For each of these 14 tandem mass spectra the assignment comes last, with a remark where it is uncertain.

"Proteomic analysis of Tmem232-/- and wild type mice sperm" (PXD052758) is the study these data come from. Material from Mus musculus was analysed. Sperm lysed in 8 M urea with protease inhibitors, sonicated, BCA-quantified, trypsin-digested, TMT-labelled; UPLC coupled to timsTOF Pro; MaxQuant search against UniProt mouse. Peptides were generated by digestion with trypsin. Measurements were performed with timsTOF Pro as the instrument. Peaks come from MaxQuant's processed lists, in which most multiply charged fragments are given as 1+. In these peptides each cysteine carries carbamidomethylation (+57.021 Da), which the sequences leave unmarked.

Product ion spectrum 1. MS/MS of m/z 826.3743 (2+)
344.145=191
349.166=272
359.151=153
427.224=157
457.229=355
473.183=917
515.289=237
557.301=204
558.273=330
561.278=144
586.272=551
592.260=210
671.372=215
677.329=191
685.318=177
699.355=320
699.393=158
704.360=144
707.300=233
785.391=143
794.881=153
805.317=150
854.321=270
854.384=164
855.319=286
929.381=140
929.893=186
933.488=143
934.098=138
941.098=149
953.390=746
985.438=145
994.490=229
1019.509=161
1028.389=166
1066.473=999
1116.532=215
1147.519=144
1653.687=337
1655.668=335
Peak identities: y5 at 592.260 | y7 +M[Oxidation]D at 854.321 | y8 +V at 953.390 | y9 +L at 1066.473 | b4 at 473.183 | b5 +I at 586.272 | b6 +L at 699.355 | DDI internal at 344.145 | DDIL internal at 457.229 | y7 M+1 at 855.319
First choice: LEDDILVM[Oxidation]DDQN[Deamidated]SK
Confidence in the match: 0.75
Alternative assignments: LEDDILVM[Oxidation]DDQ[Deamidated]NSK 0.05

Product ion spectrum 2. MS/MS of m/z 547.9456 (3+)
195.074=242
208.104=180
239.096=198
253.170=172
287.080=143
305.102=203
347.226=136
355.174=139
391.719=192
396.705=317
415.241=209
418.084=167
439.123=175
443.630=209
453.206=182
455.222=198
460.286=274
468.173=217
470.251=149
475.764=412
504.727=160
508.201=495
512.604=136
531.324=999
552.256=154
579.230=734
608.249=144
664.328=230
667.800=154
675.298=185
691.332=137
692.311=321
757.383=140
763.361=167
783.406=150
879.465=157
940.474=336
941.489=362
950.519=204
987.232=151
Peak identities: y4 at 460.286 | y5 +A at 531.324 | y7++ +NH at 391.719 | y8 +P at 879.465 | y9 +A at 950.519 | y9++ at 475.764 | b4 at 508.201 | b5 +A at 579.230 | b6 +I at 692.311 | b7 +A at 763.361 | b6-NH3 at 675.298 | a6 at 664.328
First choice: N[Ammonia-loss]CHLAIAPNHAVVSR
Confidence in the match: 0.70

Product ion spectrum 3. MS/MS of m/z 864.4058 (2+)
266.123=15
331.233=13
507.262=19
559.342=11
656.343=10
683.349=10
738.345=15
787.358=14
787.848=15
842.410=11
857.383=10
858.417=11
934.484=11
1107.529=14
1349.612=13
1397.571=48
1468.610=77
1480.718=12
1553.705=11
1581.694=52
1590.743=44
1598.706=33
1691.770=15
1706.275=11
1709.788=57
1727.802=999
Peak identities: y3 +ALK at 331.233 | y11 at 1349.612 | y13 +QI at 1590.743 | b2 +HQ at 266.123 | b4 +IQ at 507.262 | b7 +SYT at 858.417 | b11 at 1397.571 | b12 +A at 1468.610 | b13 +L at 1581.694 | y13-NH3++ at 787.358 | a13 at 1553.705 | parent at 1727.802
First choice: HQIQSYTCEIDALK, carrying a sodium ion in place of a proton (+21.982 Da) at an undetermined site
Confidence in the match: 0.90

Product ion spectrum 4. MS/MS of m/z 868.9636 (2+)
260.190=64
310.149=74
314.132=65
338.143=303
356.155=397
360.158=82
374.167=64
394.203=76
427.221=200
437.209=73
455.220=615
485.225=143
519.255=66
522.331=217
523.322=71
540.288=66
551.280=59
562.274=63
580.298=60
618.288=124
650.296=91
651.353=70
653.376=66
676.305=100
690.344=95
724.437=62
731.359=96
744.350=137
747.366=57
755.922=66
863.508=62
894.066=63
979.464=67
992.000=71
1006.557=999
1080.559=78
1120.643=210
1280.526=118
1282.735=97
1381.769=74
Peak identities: y4 at 522.331 | y9 at 1006.557 | y12 +VYI at 1381.769 | b4 at 356.155 | b5 +V at 455.220 | b6 +Y at 618.288 | b7 +I at 731.359 | b4-H2O at 338.143 | b5-H2O at 437.209
First choice: [Delta:H(2)C(2)]-GGSQVYIGNALEYVLK
Confidence in the match: 0.40

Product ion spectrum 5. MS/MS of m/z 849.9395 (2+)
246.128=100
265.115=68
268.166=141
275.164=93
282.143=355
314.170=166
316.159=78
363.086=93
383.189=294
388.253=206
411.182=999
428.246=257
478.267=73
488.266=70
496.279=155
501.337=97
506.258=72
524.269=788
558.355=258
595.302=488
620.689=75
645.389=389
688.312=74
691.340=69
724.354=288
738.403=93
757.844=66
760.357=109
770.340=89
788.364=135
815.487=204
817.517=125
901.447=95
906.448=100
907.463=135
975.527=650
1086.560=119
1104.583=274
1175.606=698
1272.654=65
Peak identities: y3 +IQK at 388.253 | y4 +L at 501.337 | y5 +G at 558.355 | y6 +S at 645.389 | y8 +IG at 815.487 | y9 +C at 975.527 | y9++ at 488.266 | y10 +E at 1104.583 | y11 +A at 1175.606 | b3 +[Glu->pyro-Glu]-EVA at 282.143 | b4 +E at 411.182 | b5 +L at 524.269 | b6 +A at 595.302 | b7 +E at 724.354 | y10-H2O at 1086.560 | b5-H2O at 506.258 | a4 at 383.189 | AEL internal at 314.170
First choice: [Glu->pyro-Glu]-EVAELAECIGSGLIQK
Confidence in the match: 0.75

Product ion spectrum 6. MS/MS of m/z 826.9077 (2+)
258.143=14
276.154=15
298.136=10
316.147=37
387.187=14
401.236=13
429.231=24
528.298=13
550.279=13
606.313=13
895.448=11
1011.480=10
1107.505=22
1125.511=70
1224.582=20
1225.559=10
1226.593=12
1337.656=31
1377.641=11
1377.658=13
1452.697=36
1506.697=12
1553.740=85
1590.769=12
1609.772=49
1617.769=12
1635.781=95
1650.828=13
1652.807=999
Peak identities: y2 +EK at 276.154 | y8 at 1011.480 | y9 +N at 1125.511 | y10 +V at 1224.582 | y11 +L at 1337.656 | y12 +D at 1452.697 | y13 +T at 1553.740 | b3 +VTD at 316.147 | b4 +L at 429.231 | b5 +V at 528.298 | b12 at 1377.658 | b13 +E at 1506.697 | y2-H2O at 258.143 | y9-H2O at 1107.505 | b3-H2O at 298.136 | a4 at 401.236 | parent at 1652.807
First choice: VTDLVNQQQSLEEK with a sodium ion in place of a proton (+21.982 Da) (unlocalised)
Confidence in the match: 0.90

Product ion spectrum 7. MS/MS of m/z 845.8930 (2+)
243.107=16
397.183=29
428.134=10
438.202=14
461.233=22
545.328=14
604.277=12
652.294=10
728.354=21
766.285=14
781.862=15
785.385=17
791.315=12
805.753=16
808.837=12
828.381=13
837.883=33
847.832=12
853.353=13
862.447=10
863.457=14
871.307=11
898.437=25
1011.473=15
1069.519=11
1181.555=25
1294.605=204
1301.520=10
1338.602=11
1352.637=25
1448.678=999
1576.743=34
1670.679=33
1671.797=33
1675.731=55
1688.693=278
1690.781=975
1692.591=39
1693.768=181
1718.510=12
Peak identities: y8 at 728.354 | y9 +G at 785.385 | y10 +P[Oxidation] at 898.437 | y11 +P[Oxidation] at 1011.473 | y13 +P[Oxidation]G at 1181.555 | y14 +P[Oxidation] at 1294.605 | y16 +PG at 1448.678 | y17 +Q at 1576.743 | b2 +NQ at 243.107 | b4 +PG at 397.183 | parent at 1690.781 | PGP[Oxidation]P[Oxidation]G internal at 438.202
First choice: NQPGP[Oxidation]P[Oxidation]GP[Oxidation]P[Oxidation]GPP[Oxidation]GSAGAR
Confidence in the match: 0.35

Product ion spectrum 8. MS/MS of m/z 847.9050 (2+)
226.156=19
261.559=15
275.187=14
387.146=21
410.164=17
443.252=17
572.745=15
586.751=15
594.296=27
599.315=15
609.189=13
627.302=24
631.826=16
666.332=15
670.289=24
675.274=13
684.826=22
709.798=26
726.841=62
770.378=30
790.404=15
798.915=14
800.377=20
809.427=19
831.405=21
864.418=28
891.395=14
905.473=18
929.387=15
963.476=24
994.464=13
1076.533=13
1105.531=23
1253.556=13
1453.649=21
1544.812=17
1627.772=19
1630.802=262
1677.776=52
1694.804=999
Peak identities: y13++ at 726.841 | b6 at 627.302 | b10 at 1105.531 | a6 at 599.315 | parent at 1694.804
First choice: LEQGQAIDDLM[Oxidation]PAQK, carrying a sodium ion in place of a proton (+21.982 Da) at an undetermined site
Confidence in the match: 0.20
Alternative assignments: GSYSLSHVYTPNDVR 0.15

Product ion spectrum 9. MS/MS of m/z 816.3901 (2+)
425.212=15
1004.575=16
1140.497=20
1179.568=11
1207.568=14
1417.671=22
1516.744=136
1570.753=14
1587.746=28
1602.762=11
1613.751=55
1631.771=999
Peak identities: y3 +YSR at 425.212 | y11 at 1417.671 | y12 +V at 1516.744 | b10 at 1207.568 | y9-NH3 at 1140.497 | a10 at 1179.568 | parent at 1631.771
First choice: DVFLGTFLYEYSR + a sodium ion in place of a proton (+21.982 Da) (site open)
Confidence in the match: 0.40

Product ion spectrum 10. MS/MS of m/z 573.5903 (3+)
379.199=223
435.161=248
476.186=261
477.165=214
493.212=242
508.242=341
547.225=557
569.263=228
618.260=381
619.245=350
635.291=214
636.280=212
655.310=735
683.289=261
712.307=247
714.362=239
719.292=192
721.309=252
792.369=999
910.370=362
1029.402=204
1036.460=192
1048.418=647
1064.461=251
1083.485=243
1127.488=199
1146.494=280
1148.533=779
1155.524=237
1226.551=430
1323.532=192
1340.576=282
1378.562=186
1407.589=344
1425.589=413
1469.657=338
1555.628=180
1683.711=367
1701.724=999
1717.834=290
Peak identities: none
First choice: unassigned

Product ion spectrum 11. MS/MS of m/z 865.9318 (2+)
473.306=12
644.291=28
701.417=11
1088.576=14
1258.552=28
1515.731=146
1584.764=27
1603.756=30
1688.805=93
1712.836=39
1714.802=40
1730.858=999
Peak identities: y4 at 473.306 | y6 +EV at 701.417 | y15 at 1515.731 | b6 at 644.291 | b13 at 1258.552 | b16 +LNV at 1584.764 | parent at 1730.858
First choice: KSPSEN[Deamidated]GGNSAEVLNVK
Confidence in the match: 0.85
Intensity explained: 85%

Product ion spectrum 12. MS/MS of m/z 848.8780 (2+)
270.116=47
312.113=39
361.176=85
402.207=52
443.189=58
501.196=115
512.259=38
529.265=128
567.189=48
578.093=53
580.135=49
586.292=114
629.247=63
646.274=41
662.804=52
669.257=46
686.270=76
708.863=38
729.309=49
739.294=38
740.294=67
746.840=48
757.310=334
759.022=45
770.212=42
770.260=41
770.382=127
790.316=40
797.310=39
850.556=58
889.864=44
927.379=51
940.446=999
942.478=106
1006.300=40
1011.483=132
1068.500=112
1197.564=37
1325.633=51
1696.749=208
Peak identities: y5 at 529.265 | y6 +G at 586.292 | y8 +P[Oxidation]A at 770.382 | y10 +P[Oxidation]G at 940.446 | y11 +A at 1011.483 | y12 +G at 1068.500 | y15++ +GAQ at 662.804 | b6 at 501.196 | b7 +Q at 629.247 | b8 +G at 686.270 | b9 +A at 757.310 | b11 +P[Oxidation]G at 927.379 | b8-NH3 at 669.257 | b9-H2O at 739.294 | b9-NH3 at 740.294 | a9 at 729.309 | parent at 1696.749
First choice: DGEAGAQGAP[Oxidation]GP[Oxidation]AGPAGER
Confidence in the match: 0.40

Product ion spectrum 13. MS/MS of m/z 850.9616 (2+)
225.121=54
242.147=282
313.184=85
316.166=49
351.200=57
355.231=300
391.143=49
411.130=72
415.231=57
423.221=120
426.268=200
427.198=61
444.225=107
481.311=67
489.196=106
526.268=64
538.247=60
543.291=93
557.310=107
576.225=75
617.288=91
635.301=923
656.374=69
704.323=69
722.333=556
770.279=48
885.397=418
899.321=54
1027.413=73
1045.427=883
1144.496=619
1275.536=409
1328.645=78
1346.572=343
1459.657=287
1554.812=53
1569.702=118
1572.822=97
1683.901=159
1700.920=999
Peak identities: y13 at 1572.822 | b5 at 543.291 | b11 at 1328.645 | b13 +IL at 1554.812 | b5-NH3 at 526.268 | parent at 1700.920
First choice: KNN[Deamidated]GKEDLIWEILK
Confidence in the match: 0.25
Alternative assignments: KN[Deamidated]NGKEDLIWEILK 0.15

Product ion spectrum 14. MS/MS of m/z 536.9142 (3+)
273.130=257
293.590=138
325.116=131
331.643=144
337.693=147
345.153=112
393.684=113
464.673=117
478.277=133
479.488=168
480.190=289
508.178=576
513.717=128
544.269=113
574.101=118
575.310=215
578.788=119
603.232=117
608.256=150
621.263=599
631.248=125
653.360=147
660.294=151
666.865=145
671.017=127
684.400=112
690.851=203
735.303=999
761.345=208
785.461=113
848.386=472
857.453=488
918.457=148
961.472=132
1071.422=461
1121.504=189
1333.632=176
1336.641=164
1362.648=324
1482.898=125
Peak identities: y6 at 761.345 | b5 at 508.178 | b6 +I at 621.263 | b7 +N at 735.303 | b8 +I at 848.386 | b9 +I at 961.472 | b12 +KDE at 1333.632 | HINI internal at 478.277
First choice: [Glu->pyro-Glu]-EDGSHINIIKDEPC
Confidence in the match: 0.40